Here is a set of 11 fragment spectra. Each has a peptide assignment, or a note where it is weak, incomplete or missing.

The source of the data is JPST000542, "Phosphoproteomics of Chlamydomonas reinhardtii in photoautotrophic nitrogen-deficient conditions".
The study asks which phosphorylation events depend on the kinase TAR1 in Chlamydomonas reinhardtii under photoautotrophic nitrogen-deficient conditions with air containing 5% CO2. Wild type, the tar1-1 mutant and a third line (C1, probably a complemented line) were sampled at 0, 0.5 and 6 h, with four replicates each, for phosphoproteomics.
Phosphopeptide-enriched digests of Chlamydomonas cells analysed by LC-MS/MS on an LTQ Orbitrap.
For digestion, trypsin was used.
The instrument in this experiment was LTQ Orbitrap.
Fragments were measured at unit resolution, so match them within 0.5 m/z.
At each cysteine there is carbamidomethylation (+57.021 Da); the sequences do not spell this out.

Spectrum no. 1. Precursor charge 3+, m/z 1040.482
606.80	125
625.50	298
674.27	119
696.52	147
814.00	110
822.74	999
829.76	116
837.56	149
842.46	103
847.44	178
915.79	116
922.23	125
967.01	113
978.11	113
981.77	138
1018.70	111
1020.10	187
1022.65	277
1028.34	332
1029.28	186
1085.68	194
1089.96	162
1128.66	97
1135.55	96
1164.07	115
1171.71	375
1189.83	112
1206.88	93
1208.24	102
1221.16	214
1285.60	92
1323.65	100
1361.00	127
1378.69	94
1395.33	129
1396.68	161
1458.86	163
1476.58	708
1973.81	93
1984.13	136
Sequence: YVEASEVGTSTSGGAPPEALS[Phospho]PGQAAPQPGAR - 0.20; else YVEASEVGTS[Phospho]TSGGAPPEALSPGQAAPQPGAR - 0.15; else YVEASEVGTSTS[Phospho]GGAPPEALSPGQAAPQPGAR - 0.10; else YVEASEVGTST[Phospho]SGGAPPEALSPGQAAPQPGAR - 0.05
The doubt is over which residue is modified.
Marked peaks (best match):
625.50,y6
696.52,y7
814.00,y16++
1171.71,y25++
1221.16,y26++
1285.60,y27++
1361.00,b28++
1378.69,b15-H2O
1396.68,b15

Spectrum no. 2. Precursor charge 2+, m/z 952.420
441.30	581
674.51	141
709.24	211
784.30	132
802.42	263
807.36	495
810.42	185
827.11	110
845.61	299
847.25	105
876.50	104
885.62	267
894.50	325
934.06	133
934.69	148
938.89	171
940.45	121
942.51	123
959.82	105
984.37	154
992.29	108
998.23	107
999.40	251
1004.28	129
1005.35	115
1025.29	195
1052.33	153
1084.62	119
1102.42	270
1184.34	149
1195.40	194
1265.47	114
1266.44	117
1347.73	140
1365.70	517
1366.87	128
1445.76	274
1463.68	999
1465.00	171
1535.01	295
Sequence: AGGALAPTYGAS[Phospho]PGTS[Phospho]PLR - 0.80; else AGGALAPTYGAS[Phospho]PGT[Phospho]SPLR - 0.10
The doubt is over which residue is modified.
Marked peaks (best match):
441.30,b6
802.42,b9
807.36,y7
876.50,y8-H3PO4
1102.42,y10
1265.47,y11
1365.70,y13-H3PO4
1366.87,y13-H3PO4 13C
1463.68,y13

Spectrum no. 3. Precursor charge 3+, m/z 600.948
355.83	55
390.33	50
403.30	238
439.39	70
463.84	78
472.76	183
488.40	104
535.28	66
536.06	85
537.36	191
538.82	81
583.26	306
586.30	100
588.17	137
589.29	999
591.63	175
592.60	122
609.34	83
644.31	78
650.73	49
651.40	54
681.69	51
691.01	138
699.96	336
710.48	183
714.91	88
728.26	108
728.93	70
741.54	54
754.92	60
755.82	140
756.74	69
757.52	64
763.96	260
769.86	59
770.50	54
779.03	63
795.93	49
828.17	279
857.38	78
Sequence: GGRPGALTSM[Oxidation]TS[Phospho]SVGAQK - 0.30; else GGRPGALTSM[Oxidation]TSS[Phospho]VGAQK - 0.25; else GGRPGALTS[Phospho]M[Oxidation]TSSVGAQK - 0.20; else GGRPGALTSM[Oxidation]T[Phospho]SSVGAQK - 0.15
The doubt is over which residue is modified.
Marked peaks (best match):
355.83,b8++
403.30,y4
472.76,b10++
537.36,y10-H2O++
589.29,y6
609.34,b7
644.31,y12-H2O++
691.01,b14-H2O++
699.96,b14++
710.48,b8
714.91,b16-H3PO4++
728.26,b15++
763.96,b16++
779.03,b17-H3PO4++
828.17,b17++
857.38,y8

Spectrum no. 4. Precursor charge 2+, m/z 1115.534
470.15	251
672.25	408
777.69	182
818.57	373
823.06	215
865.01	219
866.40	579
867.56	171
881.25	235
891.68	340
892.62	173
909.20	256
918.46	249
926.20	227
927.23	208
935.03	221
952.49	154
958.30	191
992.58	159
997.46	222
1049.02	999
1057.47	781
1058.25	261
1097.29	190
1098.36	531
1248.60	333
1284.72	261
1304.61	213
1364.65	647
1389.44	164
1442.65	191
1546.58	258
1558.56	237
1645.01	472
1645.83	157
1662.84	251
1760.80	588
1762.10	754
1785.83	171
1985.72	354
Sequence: SPLATPVEAPAQAASS[Phospho]PEAEVK - 0.75; else SPLATPVEAPAQAAS[Phospho]SPEAEVK - 0.10
The doubt is over which residue is modified.
Marked peaks (best match):
470.15,b5
672.25,y6
866.40,b9
867.56,b9 13C
881.25,y17++
909.20,y8-NH3
926.20,y8
997.46,y9
1098.36,y11-H3PO4
1304.61,b14
1364.65,y13
1546.58,y15-H2O
1558.56,b16
1662.84,y17-H3PO4
1760.80,y17
1985.72,b21-H3PO4

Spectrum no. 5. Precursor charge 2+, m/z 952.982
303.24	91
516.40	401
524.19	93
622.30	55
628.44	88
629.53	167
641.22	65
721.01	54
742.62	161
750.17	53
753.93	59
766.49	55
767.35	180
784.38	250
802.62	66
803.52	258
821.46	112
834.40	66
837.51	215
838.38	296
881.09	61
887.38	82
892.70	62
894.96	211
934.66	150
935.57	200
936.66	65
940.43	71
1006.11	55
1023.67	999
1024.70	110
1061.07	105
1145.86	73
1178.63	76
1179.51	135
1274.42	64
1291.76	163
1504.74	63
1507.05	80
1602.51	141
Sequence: NSVGS[Phospho]NSGVAPLLLGGVGAR - 0.70; else NSVGSNS[Phospho]GVAPLLLGGVGAR - 0.15
The doubt is over which residue is modified.
Marked peaks (best match):
303.24,y3
516.40,y6
622.30,b6-NH3
628.44,b7-H3PO4
629.53,y7
742.62,y8
753.93,y17-H3PO4++
766.49,b8-NH3
784.38,b9-H3PO4
837.51,y9-H2O
934.66,y10-H2O
935.57,y10-NH3 or b10-H2O
1023.67,y11
1024.70,y11 13C
1178.63,b13-H3PO4
1179.51,y13
1291.76,b14-H3PO4
1504.74,b17-H3PO4
1507.05,y17-H3PO4

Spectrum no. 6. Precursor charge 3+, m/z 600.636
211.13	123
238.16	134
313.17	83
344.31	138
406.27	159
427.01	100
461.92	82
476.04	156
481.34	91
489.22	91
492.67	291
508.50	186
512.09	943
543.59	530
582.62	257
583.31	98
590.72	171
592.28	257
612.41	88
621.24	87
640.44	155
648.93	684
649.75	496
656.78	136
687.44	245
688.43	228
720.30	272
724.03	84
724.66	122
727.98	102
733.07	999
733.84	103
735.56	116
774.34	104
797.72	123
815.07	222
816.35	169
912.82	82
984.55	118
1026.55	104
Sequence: APS[Phospho]PAPSKPLSPSGDALK - 0.99
Calculated mass: 1798.8866 Da
Cleavages seen: 6 of 17
Marked peaks:
238.16,b3-H3PO4
344.31,y7++
406.27,b5-H3PO4
489.22,y15+++
508.50,b11-H3PO4++
512.09,y16-H3PO4+++
583.31,b6-H2O
648.93,y13++
687.44,y7
733.07,y15++
735.56,b15++
774.34,y8
816.35,b8 or y16++
984.55,y10
1026.55,b10

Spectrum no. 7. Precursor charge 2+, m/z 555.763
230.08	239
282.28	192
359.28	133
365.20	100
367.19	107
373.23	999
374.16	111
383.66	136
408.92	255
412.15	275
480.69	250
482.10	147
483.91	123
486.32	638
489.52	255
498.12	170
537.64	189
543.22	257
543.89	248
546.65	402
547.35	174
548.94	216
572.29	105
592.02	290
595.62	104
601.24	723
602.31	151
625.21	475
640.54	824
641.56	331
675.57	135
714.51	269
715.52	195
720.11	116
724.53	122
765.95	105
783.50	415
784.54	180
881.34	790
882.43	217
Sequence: TQS[Phospho]LDLPTR - 0.99
Calculated mass: 1109.5118 Da
Cleavages seen: 5 of 8
Marked peaks:
230.08,b2
373.23,y3
374.16,y3 13C
412.15,b4-H3PO4
486.32,y4
546.65,p-H2O++
601.24,y5
602.31,y5 13C
625.21,b5
714.51,y6
783.50,y7-H3PO4
784.54,y7-H3PO4 13C
881.34,y7
882.43,y7 13C

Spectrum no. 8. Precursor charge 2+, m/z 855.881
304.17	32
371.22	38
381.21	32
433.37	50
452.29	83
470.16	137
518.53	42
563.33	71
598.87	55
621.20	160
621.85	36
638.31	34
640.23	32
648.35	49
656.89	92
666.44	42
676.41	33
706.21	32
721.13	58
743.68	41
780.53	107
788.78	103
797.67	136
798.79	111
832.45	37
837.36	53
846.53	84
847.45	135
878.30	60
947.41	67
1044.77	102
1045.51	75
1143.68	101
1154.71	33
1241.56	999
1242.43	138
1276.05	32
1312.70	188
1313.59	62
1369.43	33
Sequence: EAVVAPVTS[Phospho]TQDEER - 0.50; else EAVVAPVT[Phospho]STQDEER - 0.25; else EAVVAPVTST[Phospho]QDEER - 0.25
The doubt is over which residue is modified.
Marked peaks (best match):
304.17,y2
371.22,a4
381.21,b4-H2O
433.37,y3
452.29,b5-H2O
470.16,b5
621.20,y10++
656.89,y11++
666.44,b7
676.41,y5
846.53,y7-H3PO4
947.41,y8-H3PO4
1045.51,y8
1143.68,y10-H3PO4
1241.56,y10
1242.43,y10 13C
1312.70,y11

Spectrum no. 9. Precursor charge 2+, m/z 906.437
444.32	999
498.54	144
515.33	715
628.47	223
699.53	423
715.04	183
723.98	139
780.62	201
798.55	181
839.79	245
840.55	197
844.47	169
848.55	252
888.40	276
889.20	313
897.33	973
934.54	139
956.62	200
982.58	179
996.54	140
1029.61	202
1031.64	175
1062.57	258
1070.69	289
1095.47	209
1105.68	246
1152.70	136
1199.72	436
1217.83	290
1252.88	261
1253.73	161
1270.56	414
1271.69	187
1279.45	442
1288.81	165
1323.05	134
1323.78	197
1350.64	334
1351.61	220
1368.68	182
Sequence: T[Phospho]PSSAAFNGTVALAPATR - 0.80; else TPS[Phospho]SAAFNGTVALAPATR - 0.10; else TPSS[Phospho]AAFNGTVALAPATR - 0.05
The doubt is over which residue is modified.
Marked peaks (best match):
444.32,y4
515.33,y5
628.47,y6
699.53,y7
723.98,y15++
780.62,y8-H2O
798.55,y8
897.33,p-H2O++
956.62,y10
996.54,b10-H2O
1070.69,y11
1095.47,b11-H2O
1199.72,b13-H3PO4
1217.83,y12
1288.81,y13
1350.64,b14-H2O
1351.61,b14-H2O 13C
1368.68,b14

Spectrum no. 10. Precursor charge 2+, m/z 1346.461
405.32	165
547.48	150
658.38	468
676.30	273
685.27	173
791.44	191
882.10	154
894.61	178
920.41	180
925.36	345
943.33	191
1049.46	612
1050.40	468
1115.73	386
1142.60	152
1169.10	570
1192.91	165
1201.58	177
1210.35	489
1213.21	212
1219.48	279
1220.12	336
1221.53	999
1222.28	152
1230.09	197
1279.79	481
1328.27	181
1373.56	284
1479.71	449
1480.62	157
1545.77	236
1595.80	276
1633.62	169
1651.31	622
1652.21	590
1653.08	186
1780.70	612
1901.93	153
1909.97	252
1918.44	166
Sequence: GVTGGS[Phospho]DEEEGDEEGDEEDEDEGAR - 0.75; else GVT[Phospho]GGSDEEEGDEEGDEEDEDEGAR - 0.25
The doubt is over which residue is modified.
Marked peaks (best match):
547.48,y5
658.38,y6-H2O
676.30,y6
685.27,b8-H3PO4
791.44,y7
882.10,y16-H2O++
920.41,y8
943.33,b10-H3PO4
1049.46,y9
1050.40,y9 13C
1169.10,y22-H3PO4++
1213.21,b12
1219.48,y23-H3PO4++
1221.53,y11
1373.56,b14-H3PO4
1479.71,y13
1480.62,y13 13C
1545.77,b16-H3PO4
1633.62,y15-H2O
1651.31,y15
1652.21,y15 13C
1780.70,y16
1909.97,y17

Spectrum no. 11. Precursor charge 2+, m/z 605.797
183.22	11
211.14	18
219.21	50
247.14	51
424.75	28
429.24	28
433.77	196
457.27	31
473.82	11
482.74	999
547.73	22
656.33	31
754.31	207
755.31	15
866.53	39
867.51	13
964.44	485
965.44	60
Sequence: FVPLPLDS[Phospho]SR - 0.50; else FVPLPLDSS[Phospho]R - 0.45
The doubt is over which residue is modified.
Marked peaks (best match):
219.21,a2
247.14,b2
433.77,y8-H3PO4++
457.27,b4
482.74,y8++
656.33,y6-H3PO4
754.31,y6
755.31,y6 13C
866.53,y8-H3PO4
867.51,y8-H3PO4 13C
964.44,y8